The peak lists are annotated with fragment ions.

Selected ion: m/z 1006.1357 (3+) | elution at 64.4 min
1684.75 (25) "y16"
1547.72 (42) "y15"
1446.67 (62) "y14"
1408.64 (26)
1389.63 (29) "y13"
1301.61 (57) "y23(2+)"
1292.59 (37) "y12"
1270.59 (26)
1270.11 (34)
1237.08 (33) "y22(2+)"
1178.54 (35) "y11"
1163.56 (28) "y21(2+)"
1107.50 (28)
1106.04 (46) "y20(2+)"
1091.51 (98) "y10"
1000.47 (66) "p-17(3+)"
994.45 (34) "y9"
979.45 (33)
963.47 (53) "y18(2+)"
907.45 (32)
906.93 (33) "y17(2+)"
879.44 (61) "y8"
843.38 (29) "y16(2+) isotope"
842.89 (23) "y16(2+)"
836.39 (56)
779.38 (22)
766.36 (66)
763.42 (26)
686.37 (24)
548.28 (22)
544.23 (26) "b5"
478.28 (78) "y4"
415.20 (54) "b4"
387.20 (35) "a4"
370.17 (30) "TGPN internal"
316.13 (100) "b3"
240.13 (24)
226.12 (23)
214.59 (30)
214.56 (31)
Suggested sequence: SNNVEM[Oxidation]DWVLKHTGPNSPDTANDGFVR 0.99
Modifications: oxidation on M6; Chemical formula: C128H194N38O45S; Matched intensity: 69%; Bond coverage: 17 of 26; Protein's organism: Mus musculus

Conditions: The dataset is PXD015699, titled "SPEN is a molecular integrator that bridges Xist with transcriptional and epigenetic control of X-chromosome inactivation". Sample species: Mus musculus. Protease for the digest: trypsin. Mass spectrometer: Q Exactive HF-X. Fragmentation method: HCD.